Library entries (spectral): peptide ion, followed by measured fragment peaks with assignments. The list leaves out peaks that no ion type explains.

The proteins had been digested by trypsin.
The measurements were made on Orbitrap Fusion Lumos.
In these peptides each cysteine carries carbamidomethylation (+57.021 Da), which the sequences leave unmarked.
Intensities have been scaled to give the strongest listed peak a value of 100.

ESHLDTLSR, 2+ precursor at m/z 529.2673
102.054: 2 "a1", 110.071: 35 "imm(H)", 158.092: 3 "y1-NH3", 175.119: 10 "y1",
189.087: 3 "a2", 197.102: 2 "int SH-CO", 199.071: 2 "b2-H2O", 217.081: 2 "b2",
223.155: 9 "int HL-CO", 225.098: 9 "int SH", 245.124: 5 "y2-NH3", 251.150: 9 "int HL",
262.151: 6 "y2", 336.129: 41 "b3-H2O", 338.181: 2 "int SHL", 354.140: 23 "b3",
366.177: 3 "int HLD", 375.235: 6 "y3", 439.228: 2 "a4", 449.213: 7 "b4-H2O",
458.266: 3 "y4-H2O", 467.225: 4 "b4", 476.281: 38 "y4", 564.238: 8 "b5-H2O",
573.303: 3 "y5-H2O", 574.287: 2 "y5-NH3", 582.248: 3 "b5", 591.308: 86 "y5",
665.286: 3 "b6-H2O", 683.297: 1 "b6", 686.380: 2 "y6-H2O", 704.392: 92 "y6",
778.369: 1 "b7-H2O", 796.378: 1 "b7", 823.440: 4 "y7-H2O", 841.450: 100 "y7",
910.473: 5 "y8-H2O", 928.483: 23 "y8", 1057.521: 31 "p"
P(correct): 99%